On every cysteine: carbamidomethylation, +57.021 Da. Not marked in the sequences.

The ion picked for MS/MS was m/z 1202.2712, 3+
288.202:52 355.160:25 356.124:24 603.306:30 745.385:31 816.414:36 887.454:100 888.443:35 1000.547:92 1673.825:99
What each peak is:
y2: 288.202
y5: 603.306
y7: 745.385
y8: 816.414
y9: 887.454
y10: 1000.547
y17: 1673.825
Proposed peptide: GGYTISDNSSGNKPDVILIGTGSELEIAAAAAEDLR
Confidence: tentative, 60%
Observed mass: 3603.792 Da

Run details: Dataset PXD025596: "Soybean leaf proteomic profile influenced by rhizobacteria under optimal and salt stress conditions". Sampled organism(s): Glycine max. Digestion: trypsin. Instrument for these spectra: Q Exactive HF.